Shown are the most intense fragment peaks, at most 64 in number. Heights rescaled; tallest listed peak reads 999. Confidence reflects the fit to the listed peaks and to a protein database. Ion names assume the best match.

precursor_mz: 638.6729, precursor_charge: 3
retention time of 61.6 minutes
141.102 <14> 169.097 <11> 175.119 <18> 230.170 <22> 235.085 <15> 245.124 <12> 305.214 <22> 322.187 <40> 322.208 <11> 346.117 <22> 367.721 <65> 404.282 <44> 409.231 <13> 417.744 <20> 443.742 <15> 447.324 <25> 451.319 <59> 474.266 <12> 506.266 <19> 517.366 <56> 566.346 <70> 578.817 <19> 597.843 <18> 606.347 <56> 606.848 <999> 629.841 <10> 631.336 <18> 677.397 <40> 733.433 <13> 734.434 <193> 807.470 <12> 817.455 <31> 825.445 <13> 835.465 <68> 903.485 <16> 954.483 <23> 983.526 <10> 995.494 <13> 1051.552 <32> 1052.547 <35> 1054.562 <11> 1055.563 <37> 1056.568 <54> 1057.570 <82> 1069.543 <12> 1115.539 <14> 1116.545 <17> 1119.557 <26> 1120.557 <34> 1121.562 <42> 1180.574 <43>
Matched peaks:
mz,ion
451.319,y1 +K[+304.2071]
566.346,y2 +D
734.434,y4 +PA
367.721,y4++
404.282,b1 +[+304.2071]-V
517.366,b2 +L
677.397,b3 +C[+57.0215]
835.465,b5 +GT
995.494,b6 +C[+57.0215]
1180.574,b8 +GQ
817.455,b5-H2O
807.470,a5
346.117,internal-C[+57.0215]GQ
305.214,tag ion
Best candidate: [+304.2071]-VLC[+57.0215]GTC[+57.0215]GQPADK[+304.2071]
Match confidence: 99%
Other candidates: -
Modified residues: a TMTpro tag on the N-terminus, carbamidomethylation on C3, carbamidomethylation on C6 and a TMTpro tag on K12
Chemical formula: C68[13C]14H138N18[15N]4O25S2
Theoretical neutral mass: 1912.9996 Da
Explained intensity: 29%
Protein: Prelamin-A/C (LMNA, P02545)
Observed mass: 1912.997 Da

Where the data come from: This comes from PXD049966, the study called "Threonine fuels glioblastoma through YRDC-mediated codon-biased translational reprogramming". Sample species: Homo sapiens. Experimental condition: strain: GSC456; material: glioblastoma stem cells; health: glioblastoma; fraction: 04. Protein digestion was performed with trypsin. Fragmentation: HCD; instrument: Orbitrap Fusion Lumos.